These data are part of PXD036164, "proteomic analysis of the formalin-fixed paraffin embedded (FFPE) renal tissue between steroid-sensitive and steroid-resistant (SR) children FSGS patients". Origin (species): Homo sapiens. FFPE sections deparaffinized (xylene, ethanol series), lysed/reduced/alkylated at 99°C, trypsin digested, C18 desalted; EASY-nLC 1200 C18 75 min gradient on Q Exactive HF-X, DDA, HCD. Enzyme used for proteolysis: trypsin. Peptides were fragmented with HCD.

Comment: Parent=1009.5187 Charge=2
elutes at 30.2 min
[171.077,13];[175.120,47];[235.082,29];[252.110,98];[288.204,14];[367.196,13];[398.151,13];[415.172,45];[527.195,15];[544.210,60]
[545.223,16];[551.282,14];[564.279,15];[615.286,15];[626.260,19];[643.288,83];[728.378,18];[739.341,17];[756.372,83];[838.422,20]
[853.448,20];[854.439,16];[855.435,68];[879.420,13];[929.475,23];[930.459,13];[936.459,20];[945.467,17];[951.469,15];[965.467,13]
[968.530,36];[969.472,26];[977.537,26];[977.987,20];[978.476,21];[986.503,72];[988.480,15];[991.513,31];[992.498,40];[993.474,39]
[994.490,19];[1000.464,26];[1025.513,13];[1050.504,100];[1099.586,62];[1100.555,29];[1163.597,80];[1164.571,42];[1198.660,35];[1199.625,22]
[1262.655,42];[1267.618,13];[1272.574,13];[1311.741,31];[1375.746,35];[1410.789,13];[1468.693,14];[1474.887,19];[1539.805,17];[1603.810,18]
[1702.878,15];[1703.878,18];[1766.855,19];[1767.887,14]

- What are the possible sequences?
  NHYEVLVLGGGSGGITM[+15.9949]AAR
P(correct): 99%

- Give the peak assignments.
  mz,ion
175.120,y1
235.082,b2-NH3
252.110,b2
398.151,b3-NH3
415.172,b3
527.195,b4-NH3
544.210,b4
626.260,b5-NH3
643.288,b5
728.378,a6
739.341,b6-NH3
756.372,b6
838.422,b7-NH3
855.435,b7
879.420,y9
936.459,y10
968.530,b8
986.503,y12-CH4SO
993.474,y11
1050.504,y12
1099.586,y13-CH4SO
1163.597,y13
1198.660,y14-CH4SO
1262.655,y14
1311.741,y15-CH4SO
1375.746,y15

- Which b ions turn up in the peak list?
  b2, b3, b4, b5, b6, b7 and b8.

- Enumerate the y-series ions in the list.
  y1, y9, y10, y11, y12, y13, y14 and y15.

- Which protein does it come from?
  Sulfide:quinone oxidoreductase, mitochondrial (SQOR, Q9Y6N5), residues 42 to 61.